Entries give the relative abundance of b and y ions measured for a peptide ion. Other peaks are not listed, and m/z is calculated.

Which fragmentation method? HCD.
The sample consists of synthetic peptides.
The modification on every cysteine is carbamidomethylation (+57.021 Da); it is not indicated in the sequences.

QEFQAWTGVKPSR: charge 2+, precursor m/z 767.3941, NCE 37
175.1190 310 y(1)
258.1085 336 b(2)
359.2037 705 y(3)
405.1768 379 b(3)
487.2987 343 y(4)
501.2800 65 y(9)²⁺
586.3671 80 y(5)
604.2725 69 b(5)
643.3886 617 y(6)
744.4363 848 y(7)
930.5156 1000 y(8)
1001.5527 818 y(9)
1129.6113 404 y(10)
1276.6797 389 y(11)

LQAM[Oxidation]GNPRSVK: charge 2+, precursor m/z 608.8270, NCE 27
147.1128 128 y(1)
242.1499 674 b(2)
313.1870 152 b(3)
333.2133 36 y(3)
452.7371 35 y(8)²⁺
460.2224 81 b(4)
488.2556 649 y(9)²⁺
535.7742 149 b(10)²⁺
552.2849 351 y(10)²⁺
586.3671 301 y(5)
631.2868 58 b(6)
700.4100 50 y(6)
757.4315 251 y(7)
884.4407 47 b(8)
904.4669 235 y(8)
975.5040 1000 y(9)
1070.5411 137 b(10)

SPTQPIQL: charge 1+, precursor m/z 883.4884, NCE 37
132.1019 86 y(1)
185.0921 975 b(2)
260.1605 1000 y(2)
286.1397 519 b(3)
373.2445 150 y(3)
414.1983 696 b(4)
470.2973 476 y(4)
511.2511 154 b(5)
598.3559 15 y(5)
624.3351 66 b(6)

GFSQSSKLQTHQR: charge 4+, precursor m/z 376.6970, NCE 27
175.1190 45 y(1)
205.0972 88 b(2)
220.6219 32 y(3)²⁺
271.1457 16 y(4)²⁺
303.1775 99 y(2)
304.1788 17 y(7)³⁺
333.1894 14 y(8)³⁺
335.1750 14 y(5)²⁺
362.2001 32 y(9)³⁺
391.7170 58 y(6)²⁺
404.8863 41 y(10)³⁺
418.2191 5 b(8)²⁺
433.8970 204 y(11)³⁺
440.2365 124 y(3)
455.7645 119 y(7)²⁺
499.2805 164 y(8)²⁺
541.2841 176 y(4)
542.7965 1000 y(9)²⁺
606.8258 32 y(10)²⁺
650.3419 26 y(11)²⁺
669.3427 166 y(5)
782.4268 171 y(6)
910.5217 18 y(7)

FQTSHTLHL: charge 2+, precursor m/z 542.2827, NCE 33
132.1019 114 y(1)
269.1608 649 y(2)
276.1343 631 b(2)
310.6794 44 y(5)²⁺
377.1819 92 b(3)
382.2449 192 y(3)
404.7192 77 y(7)²⁺
468.7485 124 y(8)²⁺
476.7354 158 b(8)²⁺
483.2926 203 y(4)
620.3515 158 y(5)
702.3206 92 b(6)
707.3835 372 y(6)
808.4312 1000 y(7)
815.4046 162 b(7)
936.4897 65 y(8)
952.4636 55 b(8)

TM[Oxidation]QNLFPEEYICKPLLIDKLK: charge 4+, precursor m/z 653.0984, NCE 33
147.1128 139 y(1)
249.0903 129 b(2)
260.1969 135 y(2)
377.1489 121 b(3)
388.2918 173 y(3)
470.3155 151 y(8)²⁺
491.1919 634 b(4)
503.3188 167 y(4)
534.3630 35 y(9)²⁺
604.2759 1000 b(5)
614.3783 150 y(10)²⁺
616.4028 141 y(5)
620.3497 272 y(15)³⁺
670.9203 95 y(11)²⁺
729.4869 127 y(6)
751.3444 151 b(6)
752.4520 156 y(12)²⁺
816.9733 208 y(13)²⁺
842.5710 42 y(7)
881.4946 185 y(14)²⁺
930.0210 654 y(15)²⁺
939.6237 611 y(8)
1003.5552 25 y(16)²⁺
1067.7188 87 y(9)
1227.7494 177 y(10)
1340.8334 65 y(11)
1503.8967 44 y(12)

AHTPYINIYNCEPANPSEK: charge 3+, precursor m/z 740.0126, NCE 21
147.1128 33 y(1)
209.1033 40 b(2)
276.1554 17 y(2)
310.1510 77 b(3)
342.1792 11 b(6)²⁺
363.1874 13 y(3)
371.6901 292 y(7)²⁺
399.2007 113 b(7)²⁺
436.2114 23 y(8)²⁺
455.7427 216 b(8)²⁺
460.2402 355 y(4)
516.2267 105 y(9)²⁺
537.2744 98 b(9)²⁺
570.2671 48 b(5)
573.2482 134 y(10)²⁺
574.2831 65 y(5)
594.2958 92 b(10)²⁺
645.3203 31 y(6)
654.7799 112 y(11)²⁺
674.3112 142 b(11)²⁺
683.3511 99 b(6)
711.3219 37 y(12)²⁺
738.8325 178 b(12)²⁺
742.3730 1000 y(7)
768.3434 33 y(13)²⁺
787.3588 12 b(13)²⁺
797.3940 297 b(7)
822.8774 22 b(14)²⁺
824.8854 7 y(14)²⁺
871.4156 244 y(8)
879.8989 101 b(15)²⁺
910.4781 380 b(8)
928.4252 5 b(16)²⁺
954.9435 19 y(16)²⁺
971.9412 6 b(17)²⁺
1005.4673 19 y(17)²⁺
1031.4463 182 y(9)
1036.4625 9 b(18)²⁺
1073.5415 131 b(9)
1145.4891 243 y(10)
1187.5844 79 b(10)
1308.5525 80 y(11)
1347.6150 18 b(11)
1476.6576 62 b(12)

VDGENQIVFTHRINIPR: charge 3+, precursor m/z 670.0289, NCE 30
175.1190 125 y(1)
215.1026 65 b(2)
272.1241 32 b(3)
272.1717 139 y(2)
384.7456 24 y(6)²⁺
385.2558 21 y(3)
401.1667 32 b(4)
453.2750 53 y(7)²⁺
503.7989 123 y(8)²⁺
515.2096 38 b(5)
577.3331 333 y(9)²⁺
626.8673 677 y(10)²⁺
683.4093 578 y(11)²⁺
747.4386 318 y(12)²⁺
804.4601 456 y(13)²⁺
868.9814 143 y(14)²⁺
897.4921 390 y(15)²⁺
955.0056 1000 y(16)²⁺

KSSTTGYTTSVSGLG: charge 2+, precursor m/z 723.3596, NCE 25
189.1234 473 y(2)
216.1343 169 b(2)
246.1448 175 y(3)
333.1768 546 y(4)
432.2453 246 y(5)
505.2617 89 b(5)
507.7405 152 b(10)²⁺
519.2773 168 y(6)
557.2748 98 b(11)²⁺
600.7908 163 b(12)²⁺
629.3015 404 b(13)²⁺
685.8436 619 b(14)²⁺
725.3464 415 b(7)
927.4418 238 b(9)
1014.4738 270 b(10)
1113.5422 647 b(11)
1200.5742 347 b(12)
1257.5957 1000 b(13)

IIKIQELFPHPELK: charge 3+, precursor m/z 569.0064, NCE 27
147.1128 263 y(1)
227.1754 310 b(2)
260.1969 233 y(2)
355.2704 51 b(3)
360.7056 330 y(6)²⁺
363.2314 60 b(6)²⁺
419.7735 45 b(7)²⁺
434.2398 114 y(7)²⁺
468.3544 65 b(4)
486.2922 372 y(4)
490.7818 40 y(8)²⁺
493.3077 28 b(8)²⁺
555.3031 26 y(9)²⁺
619.3324 110 y(10)²⁺
623.3511 97 y(5)
675.8745 203 y(11)²⁺
720.4039 712 y(6)
723.4112 388 b(12)²⁺
725.4556 168 b(6)
739.9219 1000 y(12)²⁺
779.9532 82 b(13)²⁺
796.4639 157 y(13)²⁺
838.5397 168 b(7)
867.4723 154 y(7)
980.5564 40 y(8)
985.6081 70 b(8)
1109.5990 71 y(9)
1237.6576 27 y(10)

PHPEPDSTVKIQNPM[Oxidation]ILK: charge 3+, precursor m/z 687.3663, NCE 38
147.1128 111 y(1)
235.1190 1000 b(2)
260.1969 95 y(2)
373.2809 36 y(3)
461.2143 29 b(4)
617.3691 87 y(5)
665.3435 8 b(12)²⁺
722.3650 23 b(13)²⁺
731.4120 30 y(6)
800.4424 35 y(14)²⁺
859.4706 34 y(7)
913.4901 8 y(16)²⁺
972.5547 51 y(8)
1100.6497 48 y(9)

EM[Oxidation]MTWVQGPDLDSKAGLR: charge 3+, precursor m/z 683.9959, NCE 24
175.1190 42 y(1)
277.0853 113 b(2)
316.1979 22 y(6)²⁺
373.7114 16 y(7)²⁺
408.1258 31 b(3)
416.2616 16 y(4)
430.2534 29 y(8)²⁺
509.1734 31 b(4)
536.2933 81 y(10)²⁺
564.8040 707 y(11)²⁺
628.8333 445 y(12)²⁺
631.3886 22 y(6)
678.3675 1000 y(13)²⁺
746.4155 46 y(7)
771.4072 573 y(14)²⁺
821.9310 306 y(15)²⁺
887.4512 360 y(16)²⁺
922.3798 19 b(7)
960.9689 25 y(17)²⁺
1071.5793 44 y(10)
1128.6007 59 y(11)

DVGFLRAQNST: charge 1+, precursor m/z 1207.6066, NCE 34
207.0975 7 y(2)
215.1026 58 b(2)
272.1241 200 b(3)
321.1405 24 y(3)
419.1925 240 b(4)
449.1991 31 y(4)
520.2361 32 y(5)
532.2766 105 b(5)
676.3373 62 y(6)
688.3777 260 b(6)
759.4148 67 b(7)
789.4213 43 y(7)
887.4734 37 b(8)
936.4897 21 y(8)
993.5112 52 y(9)
1001.5163 60 b(9)
1088.5483 70 b(10)
1092.5796 1000 y(10)

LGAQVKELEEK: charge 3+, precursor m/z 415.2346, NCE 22
147.1128 14 y(1)
171.1128 29 b(2)
242.1499 4 b(3)
276.1554 41 y(2)
363.7109 3 b(7)²⁺
370.2085 5 b(4)
388.2134 5 y(6)²⁺
405.1980 5 y(3)
437.7477 8 y(7)²⁺
469.2769 6 b(5)
484.7742 6 b(9)²⁺
501.7769 18 y(8)²⁺
518.2820 9 y(4)
537.2955 145 y(9)²⁺
549.2955 5 b(10)²⁺
565.8062 1000 y(10)²⁺
647.3246 23 y(5)
726.4145 6 b(7)
775.4196 17 y(6)
839.4985 3 b(8)
874.4880 15 y(7)
968.5411 2 b(9)
1002.5466 2 y(8)